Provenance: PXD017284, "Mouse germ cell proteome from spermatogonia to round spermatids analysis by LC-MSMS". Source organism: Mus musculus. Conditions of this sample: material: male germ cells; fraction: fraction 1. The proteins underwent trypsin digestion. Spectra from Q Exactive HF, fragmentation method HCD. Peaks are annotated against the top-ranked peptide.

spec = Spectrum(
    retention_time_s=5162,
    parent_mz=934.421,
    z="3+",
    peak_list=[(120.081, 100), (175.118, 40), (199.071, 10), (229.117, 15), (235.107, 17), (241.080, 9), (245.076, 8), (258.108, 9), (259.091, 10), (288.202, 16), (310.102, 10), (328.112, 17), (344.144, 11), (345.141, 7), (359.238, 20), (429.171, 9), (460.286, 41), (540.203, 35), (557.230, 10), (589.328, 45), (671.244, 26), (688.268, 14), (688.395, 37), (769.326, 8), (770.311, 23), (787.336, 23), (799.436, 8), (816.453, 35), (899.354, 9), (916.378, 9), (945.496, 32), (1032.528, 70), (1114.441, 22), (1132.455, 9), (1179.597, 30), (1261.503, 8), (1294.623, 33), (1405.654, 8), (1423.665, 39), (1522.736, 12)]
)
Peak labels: 120.081 imm F | 1032.528 y9 | 589.328 y5 | 460.286 y4 | 175.118 y1 | 1423.665 y12 | 688.395 y6 | 540.203 b5-17 | 816.453 y7 | 1294.623 y11 | 945.496 y8 | 1179.597 y10 | 671.244 b6-17 | 770.311 b7-17 | 787.336 b7 | 1114.441 b10-18 | 359.238 y3 | 235.107 SF internal | 288.202 y2 | 229.117 VE internal | 688.268 b6 | 1522.736 y13 | 344.144 VED internal | 557.230 b5 | 259.091 EE internal | 1132.455 b10 | 916.378 b8 | 899.354 b8-17 | 429.171 b4 | 241.080 b2-17 | 258.108 b2 | 245.076 ED internal | 1405.654 y12-18 | 1261.503 b11-18 | 769.326 b7-18 | 345.141 SEQ internal
Potential peptides:
* QEGNQMVEESFVEDFSEQVETAIR [almost certain]
Modified residues: none
Formula: C118H181N31O46S
Monoisotopic mass: 2800.2498 Da
Backbone bonds with an ion: 20 of 23
Taxon: Mus musculus
Residues whose order the peaks leave open: Q1-E2, G3-N4, E9-S10